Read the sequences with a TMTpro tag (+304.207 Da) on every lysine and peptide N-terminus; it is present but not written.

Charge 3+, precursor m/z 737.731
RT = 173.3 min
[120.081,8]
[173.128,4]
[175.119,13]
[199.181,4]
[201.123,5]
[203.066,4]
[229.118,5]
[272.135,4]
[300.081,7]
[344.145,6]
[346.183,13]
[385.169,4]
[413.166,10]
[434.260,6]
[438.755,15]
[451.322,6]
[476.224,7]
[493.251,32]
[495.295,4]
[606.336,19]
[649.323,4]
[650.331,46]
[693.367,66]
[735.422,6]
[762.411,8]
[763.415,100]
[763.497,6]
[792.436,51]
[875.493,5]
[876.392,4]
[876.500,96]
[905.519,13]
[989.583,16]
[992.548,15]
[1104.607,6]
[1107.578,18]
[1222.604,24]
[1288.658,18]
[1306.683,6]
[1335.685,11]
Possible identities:
1) ETDLLLDDSLVSIFGNR (firm, 99%)
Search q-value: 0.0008 | Source protein: Peroxiredoxin-5, mitochondrial (PRDX5, P30044) | Observed mass: 2210.171 Da
Fragment assignments:
ion	m/z
imm. F	120.08
internal SL-CO	173.13
y1	175.12
internal SL	201.12
internal DS	203.07
internal DL	229.12
y2-NH3	272.14
internal LDD	344.15
y3	346.18
b1	434.26
y4-NH3	476.22
y4	493.25
y5	606.34
b3	650.33
y6	693.37
a4	735.42
b4	763.42
y7	792.44
b5	876.50
y8	905.52
b6	989.58
y9	992.55
b7	1104.61
y10	1107.58
y11	1222.60
b9-H2O	1288.66
y12	1335.69

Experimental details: The sample comes from Homo sapiens. Sample details: run type: fraction series; extract: Fe-NTA phosphopeptide enrichment; fraction: 1. The peptides come from proteins digested with trypsin. Instrument: Orbitrap Ascend, HCD.